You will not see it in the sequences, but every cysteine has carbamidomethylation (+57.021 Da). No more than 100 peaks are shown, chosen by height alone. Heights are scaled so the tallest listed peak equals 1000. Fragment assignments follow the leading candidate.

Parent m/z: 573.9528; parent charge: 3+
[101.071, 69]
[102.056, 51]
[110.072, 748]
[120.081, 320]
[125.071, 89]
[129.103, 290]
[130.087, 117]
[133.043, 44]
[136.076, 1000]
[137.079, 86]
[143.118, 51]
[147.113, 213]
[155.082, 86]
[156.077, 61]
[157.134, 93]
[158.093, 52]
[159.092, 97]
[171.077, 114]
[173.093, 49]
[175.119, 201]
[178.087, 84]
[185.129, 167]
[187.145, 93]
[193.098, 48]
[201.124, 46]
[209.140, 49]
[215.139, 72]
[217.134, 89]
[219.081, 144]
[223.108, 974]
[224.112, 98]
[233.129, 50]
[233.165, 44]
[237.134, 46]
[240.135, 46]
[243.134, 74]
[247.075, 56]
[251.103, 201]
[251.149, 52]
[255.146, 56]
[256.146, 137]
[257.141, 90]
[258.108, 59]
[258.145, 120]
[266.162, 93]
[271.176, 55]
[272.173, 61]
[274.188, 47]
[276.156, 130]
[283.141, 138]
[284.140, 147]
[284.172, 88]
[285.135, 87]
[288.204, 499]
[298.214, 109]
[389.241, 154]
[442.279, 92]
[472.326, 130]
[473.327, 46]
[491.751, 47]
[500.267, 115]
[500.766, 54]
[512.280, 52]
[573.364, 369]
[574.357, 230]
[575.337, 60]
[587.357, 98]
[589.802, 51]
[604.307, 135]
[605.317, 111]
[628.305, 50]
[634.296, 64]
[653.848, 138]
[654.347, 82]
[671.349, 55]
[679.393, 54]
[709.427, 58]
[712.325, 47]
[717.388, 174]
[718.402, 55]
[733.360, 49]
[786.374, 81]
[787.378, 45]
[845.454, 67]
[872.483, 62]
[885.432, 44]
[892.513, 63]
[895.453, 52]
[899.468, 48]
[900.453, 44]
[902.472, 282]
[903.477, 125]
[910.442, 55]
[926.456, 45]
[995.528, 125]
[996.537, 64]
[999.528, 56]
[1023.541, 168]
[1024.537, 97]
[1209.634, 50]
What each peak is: 147.113 is y1, 284.172 is y2, 679.393 is y6, 892.513 is y8, 512.280 is y9²⁺, 1209.634 is y10, 653.848 is y11²⁺, 251.103 is b2, 129.103 is y1-H2O, 130.087 is y1-NH3, 266.162 is y2-H2O, 223.108 is a2, 283.141 is int PGQ, 628.305 is int PWMGR, 101.071 is imm Q, 110.072 is imm H, 136.076 is imm Y, 159.092 is imm W, 137.079 is imm Y M+1, 224.112 is a2 M+1, 654.347 is y11²⁺ M+1
Ranking:
1) SYYPWMGRPGQLHK, probability 99%
Mods: none
Molecular formula: C80H114N22O19S
Error: +0.8 ppm
Intensity explained: 38%
From protein: Tryptophan synthase (trp-3, P13228)
Protein's organism: Neurospora crassa
Precursor neutral mass: 1718.837 Da

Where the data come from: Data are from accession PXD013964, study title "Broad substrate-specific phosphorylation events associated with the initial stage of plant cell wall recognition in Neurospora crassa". The sample derives from Neurospora crassa. Proteins were subjected to digestion with trypsin. The instrument was Q Exactive.